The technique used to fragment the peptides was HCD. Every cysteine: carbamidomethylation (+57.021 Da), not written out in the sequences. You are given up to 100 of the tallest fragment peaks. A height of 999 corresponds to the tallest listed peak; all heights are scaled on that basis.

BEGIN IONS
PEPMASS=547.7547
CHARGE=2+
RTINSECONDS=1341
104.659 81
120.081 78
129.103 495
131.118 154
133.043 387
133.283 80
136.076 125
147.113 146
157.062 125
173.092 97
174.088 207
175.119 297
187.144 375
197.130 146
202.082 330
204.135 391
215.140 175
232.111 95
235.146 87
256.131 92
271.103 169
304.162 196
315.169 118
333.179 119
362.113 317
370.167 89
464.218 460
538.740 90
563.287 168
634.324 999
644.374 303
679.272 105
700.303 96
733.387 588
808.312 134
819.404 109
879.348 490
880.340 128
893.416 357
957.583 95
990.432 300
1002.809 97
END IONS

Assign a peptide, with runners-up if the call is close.
NSCVAVMEGK
Confidence: 0.99

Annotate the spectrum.
mz,ion
634.324,y6
733.387,y7
129.103,y1-H2O
464.218,y4
204.135,y2
133.043,immonium C(cam)
893.416,y8
202.082,b2
362.113,b3
174.088,a2
563.287,y5
147.113,y1
333.179,y3
315.169,y3-H2O
538.740,p-H2O^2

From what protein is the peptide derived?
Stress-70 protein, mitochondrial (HSPA9, P38646), residues 64 to 73.